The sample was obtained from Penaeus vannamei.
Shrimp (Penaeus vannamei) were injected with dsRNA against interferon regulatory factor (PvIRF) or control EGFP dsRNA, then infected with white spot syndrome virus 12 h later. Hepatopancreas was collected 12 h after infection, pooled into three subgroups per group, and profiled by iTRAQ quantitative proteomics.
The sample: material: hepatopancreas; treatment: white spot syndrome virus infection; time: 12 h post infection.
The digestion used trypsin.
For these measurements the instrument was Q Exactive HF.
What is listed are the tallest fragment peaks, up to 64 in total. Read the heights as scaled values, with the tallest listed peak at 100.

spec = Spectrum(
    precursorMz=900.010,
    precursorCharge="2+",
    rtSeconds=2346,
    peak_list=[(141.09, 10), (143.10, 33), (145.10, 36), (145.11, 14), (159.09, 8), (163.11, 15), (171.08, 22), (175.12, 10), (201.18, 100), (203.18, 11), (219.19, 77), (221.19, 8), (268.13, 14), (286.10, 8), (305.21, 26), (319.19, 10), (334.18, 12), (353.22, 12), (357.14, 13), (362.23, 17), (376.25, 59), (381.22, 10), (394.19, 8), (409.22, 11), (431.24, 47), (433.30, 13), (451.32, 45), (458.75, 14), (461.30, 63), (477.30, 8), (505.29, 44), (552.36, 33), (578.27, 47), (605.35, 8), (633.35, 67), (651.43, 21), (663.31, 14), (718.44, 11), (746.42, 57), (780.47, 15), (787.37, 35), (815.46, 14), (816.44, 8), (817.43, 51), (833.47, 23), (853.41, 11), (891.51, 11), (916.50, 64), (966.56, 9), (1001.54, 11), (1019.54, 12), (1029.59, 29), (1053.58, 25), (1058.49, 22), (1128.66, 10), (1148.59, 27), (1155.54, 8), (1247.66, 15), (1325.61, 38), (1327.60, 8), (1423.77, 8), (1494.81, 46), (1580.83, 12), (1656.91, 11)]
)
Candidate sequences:
1) [iTRAQ8plex]-AEQISWEVTK[iTRAQ8plex] (prob. 0.99)
Measured neutral mass: 1798.005 Da; Order taken from the database: none
Fragment matches: b3 at 633.35, b1 at 376.25, b4 at 746.42, y1 at 451.32, b2 at 505.29, y2 at 552.36, b7 at 1148.59, tag ion at 305.21, y6 at 1053.58, b5 at 833.47, y3 at 651.43, b8 at 1247.66, y4 at 780.47, b5-H2O at 815.46, y1-H2O at 433.30, b6 at 1019.54, a4 at 718.44, b6-H2O at 1001.54, y5 at 966.56, a3 at 605.35, y9 at 1423.77, a2 at 477.30, immonium W at 159.09, b5-NH3 at 816.44